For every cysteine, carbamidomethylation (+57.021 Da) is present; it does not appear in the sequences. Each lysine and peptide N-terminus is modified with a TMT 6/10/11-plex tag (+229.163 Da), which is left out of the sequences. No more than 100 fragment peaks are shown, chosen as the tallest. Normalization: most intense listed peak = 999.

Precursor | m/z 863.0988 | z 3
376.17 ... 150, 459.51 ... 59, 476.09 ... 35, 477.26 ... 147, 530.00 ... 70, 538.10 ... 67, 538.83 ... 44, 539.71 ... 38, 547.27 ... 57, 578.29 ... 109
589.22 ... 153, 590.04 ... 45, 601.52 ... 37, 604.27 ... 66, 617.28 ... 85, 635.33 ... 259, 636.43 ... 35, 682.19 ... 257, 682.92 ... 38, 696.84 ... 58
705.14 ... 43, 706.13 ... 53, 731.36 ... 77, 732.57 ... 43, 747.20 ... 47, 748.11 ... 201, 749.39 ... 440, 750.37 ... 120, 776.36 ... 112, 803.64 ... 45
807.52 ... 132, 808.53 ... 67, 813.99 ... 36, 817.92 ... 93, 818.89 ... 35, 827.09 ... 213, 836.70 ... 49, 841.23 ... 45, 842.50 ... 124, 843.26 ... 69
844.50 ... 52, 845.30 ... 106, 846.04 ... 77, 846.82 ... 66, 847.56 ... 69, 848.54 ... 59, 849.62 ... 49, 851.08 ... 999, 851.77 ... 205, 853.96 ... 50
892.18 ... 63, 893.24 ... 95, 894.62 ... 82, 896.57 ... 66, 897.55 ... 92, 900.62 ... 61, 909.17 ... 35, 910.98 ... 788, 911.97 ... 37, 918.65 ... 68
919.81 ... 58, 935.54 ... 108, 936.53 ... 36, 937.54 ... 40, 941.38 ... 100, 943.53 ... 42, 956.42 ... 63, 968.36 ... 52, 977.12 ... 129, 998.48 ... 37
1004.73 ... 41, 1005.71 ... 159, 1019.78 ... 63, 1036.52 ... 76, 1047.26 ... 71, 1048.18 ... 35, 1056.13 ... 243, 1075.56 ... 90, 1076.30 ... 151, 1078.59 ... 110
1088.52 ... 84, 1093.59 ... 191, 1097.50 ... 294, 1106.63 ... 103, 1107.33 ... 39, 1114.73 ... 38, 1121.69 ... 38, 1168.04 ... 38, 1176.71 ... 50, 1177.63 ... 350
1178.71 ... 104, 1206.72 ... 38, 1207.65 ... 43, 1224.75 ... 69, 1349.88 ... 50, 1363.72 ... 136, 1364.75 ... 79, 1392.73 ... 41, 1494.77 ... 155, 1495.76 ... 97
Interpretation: LGQGCFGEVWMGTWNGTTK - secure, 99%
PTMs: only the fixed ones
Calculated mass: 2586.2765 Da
Mass error: -0.7 ppm
Bonds covered: 11 of 18
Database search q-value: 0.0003
From protein: Tyrosine-protein kinase Yes (YES1, P07947)
Measured neutral mass: 2586.275 Da
Fragment assignments: 910.98: b14-H2O 2+ | 749.39: y5 | 1177.63: b9 | 1097.50: b18-H2O 2+ | 635.33: y4 | 682.19: b10 2+ | 1056.13: b17 2+ | 827.09: b13 2+ | 748.11: b11 2+ | 1093.59: y8 | 1005.71: b16 2+ | 1494.77: b11 | 589.22: b9 2+ | 376.17: y1 | 477.26: y2 | 1363.72: b10 | 977.12: b15 2+ | 750.37: y5 isotope | 776.36: b12 2+ | 1078.59: b8 | 578.29: y3 | 935.54: y6 | 1178.71: b9 isotope | 1106.63: b18 2+ | 1495.76: b11 isotope | 817.92: b13-H2O 2+ | 1075.56: y8-H2O | 1364.75: b10 isotope | 1036.52: y7 | 1224.75: y9 | 936.53: y6 isotope | 636.43: y4 isotope

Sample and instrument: Sample: Homo sapiens. Enzymatic digestion was performed using trypsin. The peptide ions were fragmented by CID; the mass spectrometer was Orbitrap Fusion. Fragment m/z values are accurate only to about 0.5.